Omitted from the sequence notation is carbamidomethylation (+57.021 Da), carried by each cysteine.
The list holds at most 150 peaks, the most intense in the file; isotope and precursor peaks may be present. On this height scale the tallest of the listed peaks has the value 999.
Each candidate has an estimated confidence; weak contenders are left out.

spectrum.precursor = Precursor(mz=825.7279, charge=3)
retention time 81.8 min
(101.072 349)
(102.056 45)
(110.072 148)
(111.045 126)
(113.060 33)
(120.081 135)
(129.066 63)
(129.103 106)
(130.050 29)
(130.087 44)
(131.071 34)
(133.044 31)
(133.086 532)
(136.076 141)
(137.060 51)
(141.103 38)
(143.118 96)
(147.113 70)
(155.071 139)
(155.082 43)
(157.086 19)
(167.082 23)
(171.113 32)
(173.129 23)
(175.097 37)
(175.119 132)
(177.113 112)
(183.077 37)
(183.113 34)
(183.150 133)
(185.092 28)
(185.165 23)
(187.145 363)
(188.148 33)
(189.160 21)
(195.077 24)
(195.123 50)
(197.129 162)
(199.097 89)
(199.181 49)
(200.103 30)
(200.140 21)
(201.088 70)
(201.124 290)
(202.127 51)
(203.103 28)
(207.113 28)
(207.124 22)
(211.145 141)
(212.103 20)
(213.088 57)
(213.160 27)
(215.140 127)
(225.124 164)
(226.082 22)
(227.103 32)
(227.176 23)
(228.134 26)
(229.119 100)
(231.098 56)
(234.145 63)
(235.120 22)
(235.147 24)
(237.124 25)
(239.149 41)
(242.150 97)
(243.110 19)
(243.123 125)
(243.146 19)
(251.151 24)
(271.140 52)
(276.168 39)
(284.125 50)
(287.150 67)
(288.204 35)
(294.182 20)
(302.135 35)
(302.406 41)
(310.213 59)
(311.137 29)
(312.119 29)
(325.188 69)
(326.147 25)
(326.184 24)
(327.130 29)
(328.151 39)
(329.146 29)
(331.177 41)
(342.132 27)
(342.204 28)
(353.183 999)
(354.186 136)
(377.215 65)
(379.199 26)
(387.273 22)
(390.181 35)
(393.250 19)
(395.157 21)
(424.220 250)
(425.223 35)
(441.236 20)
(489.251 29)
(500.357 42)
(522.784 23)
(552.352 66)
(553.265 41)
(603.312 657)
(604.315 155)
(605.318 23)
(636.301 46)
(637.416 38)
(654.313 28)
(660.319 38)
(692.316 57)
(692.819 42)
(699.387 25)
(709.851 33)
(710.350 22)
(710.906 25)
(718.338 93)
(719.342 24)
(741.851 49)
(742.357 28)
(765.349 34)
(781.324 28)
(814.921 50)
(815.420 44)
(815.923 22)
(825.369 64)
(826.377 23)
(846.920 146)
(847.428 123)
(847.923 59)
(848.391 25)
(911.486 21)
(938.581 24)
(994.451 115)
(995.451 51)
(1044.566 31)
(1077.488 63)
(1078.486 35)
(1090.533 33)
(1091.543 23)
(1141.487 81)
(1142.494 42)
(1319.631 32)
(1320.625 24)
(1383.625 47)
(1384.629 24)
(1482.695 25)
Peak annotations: [(101.072, "immonium Q"), (102.056, "immonium E"), (120.081, "immonium F"), (175.119, "y1"), (197.129, "a2"), (207.113, "b2-H2O"), (225.124, "b2"), (276.168, "y2"), (284.125, "internal AET-H2O"), (302.135, "internal AET"), (310.213, "internal PIV"), (311.137, "internal QAE-H2O"), (325.188, "a3"), (328.151, "internal TEP"), (329.146, "internal QAE"), (342.132, "internal EDP"), (353.183, "b3"), (354.186, "b3 13C"), (377.215, "y3"), (424.220, "b4"), (425.223, "b4 13C"), (441.236, "internal TEPI"), (489.251, "internal VK(gg)M(ox)"), (552.352, "internal PIVK(gg)"), (553.265, "b5"), (603.312, "y5"), (604.315, "y5 13C"), (605.318, "y5 13C2"), (636.301, "b6-H2O"), (654.313, "b6"), (660.319, "y10-CH4SO++"), (692.316, "y10++"), (692.819, "y10++ 13C"), (699.387, "internal PIVK(gg)M(ox)"), (709.851, "y11-CH4SO++"), (710.350, "y11-CH4SO++ 13C"), (718.338, "y6"), (719.342, "y6 13C"), (741.851, "y11++"), (742.357, "y11++ 13C"), (765.349, "b7-H2O"), (814.921, "y13-CH4SO++"), (815.420, "y13-CH4SO++ 13C"), (815.923, "y13-CH4SO++ 13C2"), (846.920, "y13++"), (847.428, "y13++ 13C"), (847.923, "y13++ 13C2"), (994.451, "y8"), (995.451, "y8 13C"), (1077.488, "y9-CH4SO"), (1078.486, "y9-CH4SO 13C"), (1141.487, "y9"), (1142.494, "y9 13C"), (1319.631, "y10-CH4SO"), (1320.625, "y10-CH4SO 13C"), (1383.625, "y10"), (1384.629, "y10 13C"), (1482.695, "y11")]
Leading candidate: (pyro)-QLQAETEPIVK(gg)M(ox)FEDPETTR 99%
PTMs: cyclisation to pyroglutamate on the N-terminus, a diglycine remnant of ubiquitin on K11 and oxidation on M12
Molecular formula: C106H167N27O39S
Calculated monoisotopic mass: 2474.1635 Da
Precursor error: -0.7 ppm
Matched intensity: 50%
Cleavages seen: 15 of 19
Taxon: Homo sapiens
Measured neutral mass: 2474.162 Da

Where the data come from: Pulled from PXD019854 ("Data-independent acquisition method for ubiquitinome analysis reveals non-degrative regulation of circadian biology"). Taxon: Homo sapiens. The sample: strain: U2OS; material: cells; treatment: MG132 (proteasome inhibitor); dose: 10 µM; time: 4 h; medium: DMEM with 10% fetal bovine serum; extract: diGly (K-ε-GG) antibody enrichment; fraction: pool P2. The proteins were cleaved with trypsin. Instrument and fragmentation method: Q Exactive, HCD.